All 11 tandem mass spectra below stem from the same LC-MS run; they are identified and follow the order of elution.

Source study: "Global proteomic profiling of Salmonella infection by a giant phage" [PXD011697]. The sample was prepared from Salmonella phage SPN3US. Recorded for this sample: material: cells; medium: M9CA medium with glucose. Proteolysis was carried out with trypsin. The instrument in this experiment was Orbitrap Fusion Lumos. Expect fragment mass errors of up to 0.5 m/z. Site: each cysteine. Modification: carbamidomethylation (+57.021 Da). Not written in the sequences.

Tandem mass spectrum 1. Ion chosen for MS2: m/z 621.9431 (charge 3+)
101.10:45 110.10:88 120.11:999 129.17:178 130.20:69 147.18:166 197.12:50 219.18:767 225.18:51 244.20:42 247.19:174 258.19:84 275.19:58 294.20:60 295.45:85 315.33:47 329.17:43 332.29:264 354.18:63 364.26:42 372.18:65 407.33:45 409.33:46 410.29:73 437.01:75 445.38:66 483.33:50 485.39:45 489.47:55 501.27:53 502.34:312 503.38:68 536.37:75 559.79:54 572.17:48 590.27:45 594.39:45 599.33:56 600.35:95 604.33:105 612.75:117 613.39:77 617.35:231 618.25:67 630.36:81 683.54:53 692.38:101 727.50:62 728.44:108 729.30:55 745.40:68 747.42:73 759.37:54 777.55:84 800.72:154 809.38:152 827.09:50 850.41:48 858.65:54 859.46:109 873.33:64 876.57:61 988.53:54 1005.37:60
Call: FVM[Oxidation]SHEEENQDGLGQK (prob. 99%)
Formula: C77H118N22O30S
Mass error: -1.6 ppm
Cleavages seen: 12 of 15
Marked peaks: 110.10 imm(H) | 120.11 imm(F) | 129.17 y1-H2O+ | 147.18 y1+ | 219.18 a2+ | 247.19 b2+ | 258.19 y2-NH3+ | 275.19 y2+ | 332.29 y3+ | 445.38 y4+ | 502.34 y5+ | 599.33 y6-H2O+ | 600.35 b5-H2O+ or y6-NH3+ | 617.35 y6+ | 692.38 y12++ | 728.44 y7-NH3+ | 745.40 y7+ | 747.42 b6+ | 809.38 y14++ | 859.46 y8+ or b15++ | 988.53 y9+ | 1005.37 b8+

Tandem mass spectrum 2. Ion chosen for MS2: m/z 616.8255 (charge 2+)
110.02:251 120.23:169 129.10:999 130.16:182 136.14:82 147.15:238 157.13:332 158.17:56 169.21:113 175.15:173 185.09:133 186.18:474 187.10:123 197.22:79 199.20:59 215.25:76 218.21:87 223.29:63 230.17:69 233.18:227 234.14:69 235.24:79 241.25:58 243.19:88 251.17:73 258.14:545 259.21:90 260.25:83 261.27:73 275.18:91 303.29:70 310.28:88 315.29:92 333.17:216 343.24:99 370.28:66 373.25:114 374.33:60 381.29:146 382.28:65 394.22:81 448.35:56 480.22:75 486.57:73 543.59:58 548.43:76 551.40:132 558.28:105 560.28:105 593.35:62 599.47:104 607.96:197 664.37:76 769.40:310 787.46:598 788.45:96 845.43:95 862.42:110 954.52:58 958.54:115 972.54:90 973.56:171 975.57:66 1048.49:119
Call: MKNDLHLAYK (prob. 90%)
Formula: C55H89N15O15S
Mass error: -1.5 ppm
Cleavages seen: 5 of 9
Marked peaks: 110.02 imm(H) | 129.10 y1-H2O+ | 136.14 imm(Y) | 147.15 y1+ | 243.19 b2-NH3+ | 310.28 y2+ | 381.29 y3+ | 551.40 y9++ | 607.96 prec-H2O++ | 973.56 y8+

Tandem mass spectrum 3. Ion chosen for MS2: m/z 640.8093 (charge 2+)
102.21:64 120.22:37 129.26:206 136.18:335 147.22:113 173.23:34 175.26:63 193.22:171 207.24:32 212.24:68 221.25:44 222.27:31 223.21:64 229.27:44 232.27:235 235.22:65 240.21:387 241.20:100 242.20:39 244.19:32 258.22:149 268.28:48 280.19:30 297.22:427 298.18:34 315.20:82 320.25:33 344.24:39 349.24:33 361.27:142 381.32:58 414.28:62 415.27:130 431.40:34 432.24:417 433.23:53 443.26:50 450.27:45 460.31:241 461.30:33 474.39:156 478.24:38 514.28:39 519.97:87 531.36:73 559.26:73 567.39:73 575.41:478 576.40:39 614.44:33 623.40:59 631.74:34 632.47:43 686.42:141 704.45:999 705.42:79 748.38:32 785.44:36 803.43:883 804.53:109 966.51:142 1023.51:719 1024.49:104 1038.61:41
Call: EQGYVETLEGR (prob. 99%)
Formula: C54H85N15O21
Mass error: -0.3 ppm
Cleavages seen: 9 of 10
Marked peaks: 102.21 a1+ | 136.18 imm(Y) | 175.26 y1+ | 232.27 y2+ | 240.21 b2-H2O+ | 258.22 b2+ | 297.22 b3-H2O+ | 315.20 b3+ | 344.24 y3-NH3+ | 361.27 y3+ | 450.27 a4+ | 460.31 b4-H2O+ | 474.39 y4+ | 478.24 b4+ | 559.26 b5-H2O+ | 575.41 y5+ | 686.42 y6-H2O+ | 704.45 y6+ | 705.42 y6+ isotope | 785.44 y7-H2O+ | 803.43 y7+ | 804.53 y7+ isotope | 966.51 y8+ | 1023.51 y9+ | 1024.49 y9+ isotope

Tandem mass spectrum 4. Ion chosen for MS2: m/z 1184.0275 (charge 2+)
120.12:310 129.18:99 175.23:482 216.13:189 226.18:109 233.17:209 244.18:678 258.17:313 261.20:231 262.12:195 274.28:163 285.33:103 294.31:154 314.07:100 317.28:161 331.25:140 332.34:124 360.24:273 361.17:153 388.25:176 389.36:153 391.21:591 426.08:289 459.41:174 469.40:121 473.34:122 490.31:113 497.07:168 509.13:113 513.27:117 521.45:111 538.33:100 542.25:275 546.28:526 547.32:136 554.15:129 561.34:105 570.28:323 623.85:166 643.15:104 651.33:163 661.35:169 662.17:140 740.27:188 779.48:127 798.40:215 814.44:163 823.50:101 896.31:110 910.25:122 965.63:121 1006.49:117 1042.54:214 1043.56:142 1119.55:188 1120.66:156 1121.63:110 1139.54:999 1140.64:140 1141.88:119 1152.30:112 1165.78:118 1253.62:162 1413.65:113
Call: NEFYDATLCNPPFHDSAAAAR (prob. 99%)
Formula: C103H147N29O34S
Mass error: +0.8 ppm
Cleavages seen: 15 of 20
Marked peaks: 120.12 imm(F) | 175.23 y1+ | 216.13 a2+ | 226.18 b2-H2O+ | 244.18 b2+ | 317.28 y3+ | 388.25 y4+ | 391.21 b3+ | 459.41 y5+ | 546.28 y6+ | 547.32 y6+ isotope | 554.15 b4+ | 570.28 y11++ | 651.33 b5-H2O+ | 661.35 y7+ | 740.27 b6+ | 798.40 y8+ | 814.44 y15++ | 1042.54 y10+ | 1043.56 y10+ isotope | 1139.54 y11+ | 1140.64 y11+ isotope | 1253.62 y12+ | 1413.65 y13+

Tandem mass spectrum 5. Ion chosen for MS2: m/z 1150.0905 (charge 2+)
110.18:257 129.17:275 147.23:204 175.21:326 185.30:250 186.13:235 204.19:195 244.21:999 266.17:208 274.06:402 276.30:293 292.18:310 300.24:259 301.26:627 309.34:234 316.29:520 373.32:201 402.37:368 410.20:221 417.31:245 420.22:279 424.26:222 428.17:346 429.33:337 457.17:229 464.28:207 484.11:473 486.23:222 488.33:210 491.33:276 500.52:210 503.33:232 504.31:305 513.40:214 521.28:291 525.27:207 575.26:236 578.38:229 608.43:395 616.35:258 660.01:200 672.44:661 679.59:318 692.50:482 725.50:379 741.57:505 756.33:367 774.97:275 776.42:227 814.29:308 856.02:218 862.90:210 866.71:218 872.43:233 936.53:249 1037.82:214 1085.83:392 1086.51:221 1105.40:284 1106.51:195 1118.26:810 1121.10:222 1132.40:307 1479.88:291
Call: AM[Oxidation]HQSGKPLGFICIAPAM[Oxidation]LPK (prob. 90%)
Formula: C102H167N27O27S3
Mass error: -1.0 ppm
Cleavages seen: 7 of 20
Marked peaks: 110.18 imm(H) | 129.17 y1-H2O+ | 147.23 y1+ | 244.21 y2+ | 484.11 b4+ | 486.23 y4-H2O+ | 504.31 y4+ | 575.26 y5+ | 672.44 y6+ | 725.50 y7-H2O+ | 756.33 b7+

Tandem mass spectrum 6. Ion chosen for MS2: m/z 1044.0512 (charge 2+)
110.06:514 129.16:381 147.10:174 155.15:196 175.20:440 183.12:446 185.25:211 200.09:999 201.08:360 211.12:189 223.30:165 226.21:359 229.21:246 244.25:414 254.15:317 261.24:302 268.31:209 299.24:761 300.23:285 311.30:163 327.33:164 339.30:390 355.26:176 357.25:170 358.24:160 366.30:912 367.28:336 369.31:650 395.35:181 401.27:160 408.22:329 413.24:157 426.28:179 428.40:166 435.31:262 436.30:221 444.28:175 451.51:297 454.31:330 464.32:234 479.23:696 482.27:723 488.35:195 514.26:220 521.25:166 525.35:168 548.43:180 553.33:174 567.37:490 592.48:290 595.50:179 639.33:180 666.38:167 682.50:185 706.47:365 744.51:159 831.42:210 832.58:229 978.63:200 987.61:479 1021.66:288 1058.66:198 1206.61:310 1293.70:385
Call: LPGVDIAQSGGAGQNSSIFIR (prob. 99%)
Formula: C90H147N27O30
Mass error: +3.4 ppm
Cleavages seen: 12 of 20
Marked peaks: 175.20 y1+ | 183.12 a2+ | 211.12 b2+ | 268.31 b3+ | 339.30 a4+ | 435.31 y3+ | 454.31 a5+ | 464.32 b5-H2O+ | 482.27 b5+ | 548.43 y4+ | 567.37 a6+ | 595.50 b6+ | 666.38 b7+ | 978.63 y20-H2O++ or b11-NH3+ | 987.61 y20++ | 1021.66 y9+ | 1206.61 y12+ | 1293.70 y13+

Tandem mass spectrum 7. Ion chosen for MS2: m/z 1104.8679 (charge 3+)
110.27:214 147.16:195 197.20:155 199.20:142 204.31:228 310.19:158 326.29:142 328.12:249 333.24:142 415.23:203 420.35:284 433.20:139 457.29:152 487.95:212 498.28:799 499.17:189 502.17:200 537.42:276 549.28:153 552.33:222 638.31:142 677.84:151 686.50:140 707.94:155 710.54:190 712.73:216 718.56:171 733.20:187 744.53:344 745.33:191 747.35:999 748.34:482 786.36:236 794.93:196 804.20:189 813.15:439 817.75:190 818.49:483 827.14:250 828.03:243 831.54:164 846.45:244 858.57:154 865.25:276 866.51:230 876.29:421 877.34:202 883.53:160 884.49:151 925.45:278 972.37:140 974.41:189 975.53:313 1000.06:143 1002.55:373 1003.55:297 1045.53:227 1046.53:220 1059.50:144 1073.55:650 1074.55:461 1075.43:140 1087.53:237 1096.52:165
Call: RLIDYGFHAPTM[Oxidation]SFPVAGTLM[Oxidation]VEPTESEGK (prob. 99%)
Formula: C147H226N36O47S2
Mass error: -0.7 ppm
Cleavages seen: 16 of 29
Marked peaks: 110.27 imm(H) | 147.16 y1+ | 204.31 y2+ | 333.24 y3+ | 420.35 y4+ | 433.20 b7++ | 498.28 b4+ | 499.17 b4+ isotope | 537.42 b9++ | 549.28 y5+ | 718.56 b6+ | 747.35 y7+ | 748.34 y7+ isotope | 813.15 b22+++ | 827.14 b14++ | 876.29 y8+ | 877.34 y8+ isotope | 925.45 b16++ | 975.53 y9+ | 1002.55 b8+ | 1003.55 b8+ isotope | 1073.55 b9+ | 1074.55 b9+ isotope | 1096.52 b20++

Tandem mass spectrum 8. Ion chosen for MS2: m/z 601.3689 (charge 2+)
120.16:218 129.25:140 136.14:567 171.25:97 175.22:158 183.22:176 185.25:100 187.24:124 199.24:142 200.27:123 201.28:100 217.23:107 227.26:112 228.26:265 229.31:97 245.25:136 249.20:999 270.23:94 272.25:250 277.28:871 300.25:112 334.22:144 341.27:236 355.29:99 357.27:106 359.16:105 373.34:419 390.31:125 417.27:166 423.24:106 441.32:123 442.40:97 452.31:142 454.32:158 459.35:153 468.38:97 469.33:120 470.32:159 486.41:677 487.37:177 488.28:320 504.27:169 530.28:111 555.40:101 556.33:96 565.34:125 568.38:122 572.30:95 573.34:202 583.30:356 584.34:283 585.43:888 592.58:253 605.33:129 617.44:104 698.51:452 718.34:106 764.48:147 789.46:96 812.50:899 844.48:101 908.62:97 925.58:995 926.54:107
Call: YLLNLVLTPR (prob. 99%)
Formula: C57H96N14O14
Mass error: +0.2 ppm
Cleavages seen: 8 of 9
Marked peaks: 175.22 y1+ | 249.20 a2+ | 272.25 y2+ | 277.28 b2+ | 355.29 y3-H2O+ | 373.34 y3+ | 390.31 b3+ | 468.38 y4-H2O+ | 469.33 y4-NH3+ | 486.41 y4+ | 504.27 b4+ | 568.38 y5-NH3+ | 585.43 y5+ | 592.58 prec-H2O++ | 617.44 b5+ | 698.51 y6+ | 812.50 y7+ | 908.62 y8-NH3+ | 925.58 y8+ | 926.54 y8+ isotope

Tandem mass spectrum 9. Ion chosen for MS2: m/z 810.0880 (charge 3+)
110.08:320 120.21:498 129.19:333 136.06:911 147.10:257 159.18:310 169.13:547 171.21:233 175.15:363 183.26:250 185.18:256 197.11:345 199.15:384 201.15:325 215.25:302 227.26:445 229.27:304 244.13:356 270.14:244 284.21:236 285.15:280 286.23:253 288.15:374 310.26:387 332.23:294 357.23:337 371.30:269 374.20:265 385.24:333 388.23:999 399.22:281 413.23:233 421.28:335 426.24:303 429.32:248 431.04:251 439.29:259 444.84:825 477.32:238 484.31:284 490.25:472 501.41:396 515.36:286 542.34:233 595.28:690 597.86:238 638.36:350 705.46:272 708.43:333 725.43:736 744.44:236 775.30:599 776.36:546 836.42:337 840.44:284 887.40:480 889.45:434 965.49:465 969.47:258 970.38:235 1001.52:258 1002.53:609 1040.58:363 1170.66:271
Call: QPGFPEHILPAYLEQLGVEYK (prob. 99%)
Formula: C115H170N26O32
Mass error: -2.2 ppm
Cleavages seen: 9 of 20
Marked peaks: 110.08 imm(H) | 120.21 imm(F) | 129.19 y1-H2O+ | 136.06 imm(Y) | 147.10 y1+ | 310.26 y2+ | 413.23 b4-NH3+ | 439.29 y3+ | 595.28 y5+ | 705.46 y12++ | 708.43 y6+ | 836.42 y7+ | 887.40 y15++ | 965.49 y8+ | 1001.52 b9-H2O+

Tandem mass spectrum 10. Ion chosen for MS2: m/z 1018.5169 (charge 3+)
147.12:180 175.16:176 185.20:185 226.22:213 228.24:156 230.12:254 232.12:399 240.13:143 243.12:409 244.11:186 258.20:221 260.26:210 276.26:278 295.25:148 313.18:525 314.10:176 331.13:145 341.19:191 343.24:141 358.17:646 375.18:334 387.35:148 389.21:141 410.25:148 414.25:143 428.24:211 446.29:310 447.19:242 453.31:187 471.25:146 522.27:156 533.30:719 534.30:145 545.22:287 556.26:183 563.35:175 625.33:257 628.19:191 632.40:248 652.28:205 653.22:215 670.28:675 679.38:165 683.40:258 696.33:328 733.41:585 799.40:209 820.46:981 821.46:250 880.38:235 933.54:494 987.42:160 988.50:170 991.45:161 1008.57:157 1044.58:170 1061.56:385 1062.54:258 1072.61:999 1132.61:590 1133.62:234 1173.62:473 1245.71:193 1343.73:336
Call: NQDPTNPLQNNELTTQLAQISTVSGIEK (prob. 99%)
Formula: C128H213N37O49
Mass error: -0.8 ppm
Cleavages seen: 19 of 27
Marked peaks: 147.12 y1+ | 228.24 b4++ | 243.12 b2+ | 258.20 y2-H2O+ | 276.26 y2+ | 341.19 b3-NH3+ | 358.17 b3+ | 389.21 y3+ | 428.24 y4-H2O+ | 446.29 y4+ | 533.30 y5+ | 534.30 y5+ isotope | 556.26 b5+ | 632.40 y6+ | 652.28 b6-H2O+ | 653.22 b6-NH3+ | 670.28 b6+ | 733.41 y7+ | 820.46 y8+ | 821.46 y8+ isotope | 880.38 b8+ | 933.54 y9+ | 991.45 b9-NH3+ | 1008.57 b9+ | 1044.58 y10-NH3+ | 1061.56 y10+ | 1062.54 y10+ isotope | 1132.61 y11+ | 1133.62 y11+ isotope | 1245.71 y12+

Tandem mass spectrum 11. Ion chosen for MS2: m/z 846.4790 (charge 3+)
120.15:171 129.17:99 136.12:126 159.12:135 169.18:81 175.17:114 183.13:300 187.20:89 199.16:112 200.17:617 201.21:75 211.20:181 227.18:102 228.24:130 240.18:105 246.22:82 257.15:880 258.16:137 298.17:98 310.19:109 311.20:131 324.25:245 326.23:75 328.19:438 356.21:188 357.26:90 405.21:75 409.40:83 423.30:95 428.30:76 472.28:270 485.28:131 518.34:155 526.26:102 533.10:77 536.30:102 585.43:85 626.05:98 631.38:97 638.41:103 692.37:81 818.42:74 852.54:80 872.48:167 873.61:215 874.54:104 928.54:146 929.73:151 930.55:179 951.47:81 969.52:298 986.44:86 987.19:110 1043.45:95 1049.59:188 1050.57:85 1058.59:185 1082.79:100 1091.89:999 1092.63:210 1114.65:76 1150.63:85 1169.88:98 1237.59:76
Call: AQGVPLLISGGIGHSTPFLYAVIAR (prob. 99%)
Formula: C118H189N31O31
Mass error: -0.6 ppm
Cleavages seen: 12 of 24
Marked peaks: 120.15 imm(F) | 136.12 imm(Y) | 175.17 y1+ | 183.13 b2-NH3+ | 200.17 b2+ | 228.24 y2-H2O+ | 240.18 b3-NH3+ | 246.22 y2+ | 257.15 b3+ | 328.19 a4+ | 356.21 b4+ | 692.37 y6+ | 873.61 y17++ | 986.44 y19++ | 1043.45 y20++ | 1049.59 y9+ | 1050.57 y9+ isotope | 1082.79 y21-H2O++ | 1091.89 y21++ | 1150.63 y10+ | 1169.88 y23++ | 1237.59 y11+